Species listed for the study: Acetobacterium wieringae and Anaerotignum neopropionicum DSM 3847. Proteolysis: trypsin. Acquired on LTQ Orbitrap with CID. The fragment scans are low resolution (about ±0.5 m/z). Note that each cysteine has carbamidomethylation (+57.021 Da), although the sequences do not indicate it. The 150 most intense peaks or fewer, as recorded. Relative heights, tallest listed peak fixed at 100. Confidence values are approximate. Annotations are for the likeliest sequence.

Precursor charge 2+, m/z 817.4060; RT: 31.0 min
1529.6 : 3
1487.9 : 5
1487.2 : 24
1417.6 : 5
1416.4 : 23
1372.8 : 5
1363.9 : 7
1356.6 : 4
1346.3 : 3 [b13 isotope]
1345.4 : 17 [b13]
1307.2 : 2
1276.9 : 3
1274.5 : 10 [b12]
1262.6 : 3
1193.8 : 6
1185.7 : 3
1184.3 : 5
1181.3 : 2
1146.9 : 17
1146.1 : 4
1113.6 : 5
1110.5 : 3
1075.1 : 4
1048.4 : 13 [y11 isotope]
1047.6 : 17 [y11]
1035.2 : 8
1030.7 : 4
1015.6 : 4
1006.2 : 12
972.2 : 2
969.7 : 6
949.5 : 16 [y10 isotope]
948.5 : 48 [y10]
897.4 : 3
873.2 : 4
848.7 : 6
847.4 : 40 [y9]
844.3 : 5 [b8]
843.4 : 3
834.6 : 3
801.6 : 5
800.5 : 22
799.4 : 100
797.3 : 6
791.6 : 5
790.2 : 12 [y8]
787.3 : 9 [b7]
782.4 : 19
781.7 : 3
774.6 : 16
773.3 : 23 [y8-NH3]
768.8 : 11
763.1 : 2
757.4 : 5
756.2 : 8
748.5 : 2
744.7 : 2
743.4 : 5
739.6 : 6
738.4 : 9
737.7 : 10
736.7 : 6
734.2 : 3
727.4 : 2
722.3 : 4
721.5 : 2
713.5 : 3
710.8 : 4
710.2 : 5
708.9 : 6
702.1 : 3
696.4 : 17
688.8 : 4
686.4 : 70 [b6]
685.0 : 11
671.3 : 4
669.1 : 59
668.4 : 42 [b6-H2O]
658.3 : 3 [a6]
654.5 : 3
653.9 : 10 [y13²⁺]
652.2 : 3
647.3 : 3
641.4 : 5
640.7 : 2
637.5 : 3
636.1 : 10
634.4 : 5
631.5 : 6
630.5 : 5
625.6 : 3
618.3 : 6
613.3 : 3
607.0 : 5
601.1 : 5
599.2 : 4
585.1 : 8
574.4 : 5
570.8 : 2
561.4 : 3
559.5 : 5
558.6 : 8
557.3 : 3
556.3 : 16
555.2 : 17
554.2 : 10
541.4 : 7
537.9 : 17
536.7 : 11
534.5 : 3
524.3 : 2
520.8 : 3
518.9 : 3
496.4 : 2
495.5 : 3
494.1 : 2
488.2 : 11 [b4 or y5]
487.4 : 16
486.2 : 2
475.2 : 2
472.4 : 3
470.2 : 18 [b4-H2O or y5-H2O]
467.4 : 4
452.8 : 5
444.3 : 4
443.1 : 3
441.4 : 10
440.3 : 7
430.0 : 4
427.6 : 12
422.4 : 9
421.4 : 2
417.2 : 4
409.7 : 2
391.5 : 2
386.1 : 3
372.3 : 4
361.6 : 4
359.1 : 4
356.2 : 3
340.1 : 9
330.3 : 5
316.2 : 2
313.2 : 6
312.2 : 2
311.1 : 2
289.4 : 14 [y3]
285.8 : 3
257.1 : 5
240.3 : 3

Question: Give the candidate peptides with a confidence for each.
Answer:
* DVICVVTGCAAQAAAK, secure, 99%

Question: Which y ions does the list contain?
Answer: y3, y8, y9, y10, y11 and y13.